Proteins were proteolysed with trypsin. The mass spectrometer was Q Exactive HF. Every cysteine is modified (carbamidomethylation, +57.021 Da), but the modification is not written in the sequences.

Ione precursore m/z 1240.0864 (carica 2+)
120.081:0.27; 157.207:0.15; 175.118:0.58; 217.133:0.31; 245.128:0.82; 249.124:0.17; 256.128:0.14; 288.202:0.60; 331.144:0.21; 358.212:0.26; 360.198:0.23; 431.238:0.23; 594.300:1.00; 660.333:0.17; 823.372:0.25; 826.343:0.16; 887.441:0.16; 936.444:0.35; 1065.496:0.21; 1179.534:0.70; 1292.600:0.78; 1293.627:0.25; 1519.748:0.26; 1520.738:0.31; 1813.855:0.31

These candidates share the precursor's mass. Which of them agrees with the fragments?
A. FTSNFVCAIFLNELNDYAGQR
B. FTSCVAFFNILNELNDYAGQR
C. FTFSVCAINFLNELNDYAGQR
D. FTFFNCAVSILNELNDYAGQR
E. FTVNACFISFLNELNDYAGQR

FTSCVAFFNILNELNDYAGQR, listed as B. Matching the b and y ions to the spectrum gives 10 for A, 12 for B, 10 for C, 10 for D and 10 for E.

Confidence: 99%
Interpreted peaks:
120.081 F immonium
175.118 y1
249.124 b2
331.144 int. CVA
360.198 y3
431.238 y4
594.300 y5
823.372 y7
936.444 y8
1065.496 y9
1179.534 y10
1292.600 y11
1519.748 y13
1813.855 y15